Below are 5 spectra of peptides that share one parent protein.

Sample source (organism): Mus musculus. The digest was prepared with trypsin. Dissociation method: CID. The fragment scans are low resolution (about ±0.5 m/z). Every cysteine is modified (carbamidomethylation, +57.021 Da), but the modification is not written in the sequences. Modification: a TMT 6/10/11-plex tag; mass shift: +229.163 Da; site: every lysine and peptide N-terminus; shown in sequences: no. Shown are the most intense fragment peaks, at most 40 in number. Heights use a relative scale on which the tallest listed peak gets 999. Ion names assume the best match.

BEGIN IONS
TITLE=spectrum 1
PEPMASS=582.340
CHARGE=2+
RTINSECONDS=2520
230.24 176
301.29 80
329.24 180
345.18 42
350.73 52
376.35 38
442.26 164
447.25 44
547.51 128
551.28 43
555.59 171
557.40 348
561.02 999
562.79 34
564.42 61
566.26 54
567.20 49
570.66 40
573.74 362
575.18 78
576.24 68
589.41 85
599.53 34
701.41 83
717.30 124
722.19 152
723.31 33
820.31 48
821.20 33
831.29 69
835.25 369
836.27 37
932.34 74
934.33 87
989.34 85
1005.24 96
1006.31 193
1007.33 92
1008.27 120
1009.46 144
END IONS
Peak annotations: 575.18 -> y5, 722.19 -> y6 +F, 835.25 -> y7 +L, 329.24 -> b1 +V, 442.26 -> b2 +L, 589.41 -> b3 +F, 717.30 -> b4 +Q, 831.29 -> b5 +N, 932.34 -> b6 +T, 989.34 -> b7 +G, 723.31 -> y6 iso1, 836.27 -> y7 iso1
Peptide candidates:
1. VLFQNTGR (prob. 99%)

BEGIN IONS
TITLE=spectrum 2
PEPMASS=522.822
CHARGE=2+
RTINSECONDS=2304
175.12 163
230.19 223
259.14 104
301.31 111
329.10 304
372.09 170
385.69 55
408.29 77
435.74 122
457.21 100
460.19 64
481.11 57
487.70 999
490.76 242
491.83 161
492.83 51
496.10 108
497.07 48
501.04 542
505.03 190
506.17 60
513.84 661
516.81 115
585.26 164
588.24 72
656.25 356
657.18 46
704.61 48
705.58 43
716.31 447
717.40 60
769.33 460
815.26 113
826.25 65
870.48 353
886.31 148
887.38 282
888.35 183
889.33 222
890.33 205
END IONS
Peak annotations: 175.12 -> y1 +R, 460.19 -> y4 +ALT, 588.24 -> y5 +Q, 716.31 -> y6 +Q, 329.10 -> b1 +V, 457.21 -> b2 +Q, 585.26 -> b3 +Q, 656.25 -> b4 +A, 769.33 -> b5 +L, 870.48 -> b6 +T, 259.14 -> y2-NH3, 372.09 -> y3-NH3, 513.84 -> p-H2O++, 657.18 -> b4 iso1, 717.40 -> y6 iso1
Peptide candidates:
1. VQQALTR (prob. 99%)

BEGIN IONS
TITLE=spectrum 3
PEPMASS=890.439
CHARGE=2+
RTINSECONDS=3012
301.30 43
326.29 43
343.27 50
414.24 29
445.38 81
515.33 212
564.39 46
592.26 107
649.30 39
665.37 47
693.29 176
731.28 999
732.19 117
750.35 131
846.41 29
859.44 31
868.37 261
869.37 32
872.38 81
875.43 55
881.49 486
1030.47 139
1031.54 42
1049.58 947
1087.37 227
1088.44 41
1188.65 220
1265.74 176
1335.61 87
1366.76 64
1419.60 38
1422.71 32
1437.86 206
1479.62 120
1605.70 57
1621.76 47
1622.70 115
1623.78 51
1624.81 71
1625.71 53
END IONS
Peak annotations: 343.27 -> y3 +PAR, 414.24 -> y4 +A, 515.33 -> y5 +T, 731.28 -> y7 +SE, 846.41 -> y8 +D, 1030.47 -> y10 +PS, 1087.37 -> y11 +G, 1188.65 -> y12 +T, 1335.61 -> y13 +F, 1422.71 -> y14 +S, 1479.62 -> y15 +G, 301.30 -> b1 +A, 445.38 -> b3 +GS, 592.26 -> b4 +F, 693.29 -> b5 +T, 750.35 -> b6 +G, 1049.58 -> b9 +PSD, 1265.74 -> b11 +SE, 1366.76 -> b12 +T, 1437.86 -> b13 +A, 1605.70 -> b15 +PA, 326.29 -> y3-NH3, 1419.60 -> b13-H2O, 564.39 -> a4, 665.37 -> a5, 881.49 -> p-H2O++, 732.19 -> y7 iso1, 1088.44 -> y11 iso1
Peptide candidates:
1. AGSFTGPSDSETAPAR (prob. 99%)

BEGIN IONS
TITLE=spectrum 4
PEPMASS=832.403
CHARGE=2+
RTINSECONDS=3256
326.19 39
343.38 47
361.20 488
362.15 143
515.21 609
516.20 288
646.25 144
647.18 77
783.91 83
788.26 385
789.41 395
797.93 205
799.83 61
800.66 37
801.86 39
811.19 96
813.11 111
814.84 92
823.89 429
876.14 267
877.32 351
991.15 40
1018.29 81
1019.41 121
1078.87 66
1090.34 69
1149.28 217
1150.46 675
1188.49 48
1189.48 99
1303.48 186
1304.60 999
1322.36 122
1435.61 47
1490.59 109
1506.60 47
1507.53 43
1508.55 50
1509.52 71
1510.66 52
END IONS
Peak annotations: 361.20 -> y3 +GER, 646.25 -> y6 +AVD, 876.14 -> y8 +TE, 991.15 -> y9 +D, 1149.28 -> y11 +AS, 343.38 -> b1 +L, 515.21 -> b3 +GD, 788.26 -> b6 +ASD, 1018.29 -> b8 +TE, 1188.49 -> b10 +AV, 1303.48 -> b11 +D, 362.15 -> y3 iso1, 647.18 -> y6 iso1
Peptide candidates:
1. LGDASDTEAVDGER (prob. 99%)

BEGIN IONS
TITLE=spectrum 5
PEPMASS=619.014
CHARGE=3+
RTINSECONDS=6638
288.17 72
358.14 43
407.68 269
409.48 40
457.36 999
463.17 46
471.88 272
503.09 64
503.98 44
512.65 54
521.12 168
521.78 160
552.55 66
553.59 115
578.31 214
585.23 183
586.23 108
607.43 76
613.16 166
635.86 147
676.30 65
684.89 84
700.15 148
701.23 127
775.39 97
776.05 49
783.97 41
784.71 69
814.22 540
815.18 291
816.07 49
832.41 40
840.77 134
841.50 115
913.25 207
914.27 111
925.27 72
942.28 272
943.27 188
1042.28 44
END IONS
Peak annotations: 288.17 -> y2 +LR, 585.23 -> y5 +PSL, 700.15 -> y6 +D, 407.68 -> y7++ +N, 942.28 -> y8 +Q, 471.88 -> y8++, 913.25 -> b6, 457.36 -> b6++, 578.31 -> b8++ +QN, 635.86 -> b9++ +D, 840.77 -> b13++, 925.27 -> y8-NH3, 775.39 -> b12-H2O++, 521.12 -> y9++ or b7++, 814.22 -> y7 or b5, 613.16 -> p-H2O+++, 914.27 -> b6 iso1, 943.27 -> y8 iso1
Peptide candidates:
1. VADWLVQNDPSLLR (prob. 99%)

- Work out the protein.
  Centrosomal protein of 170 kDa protein B (Cep170b, Q80U49).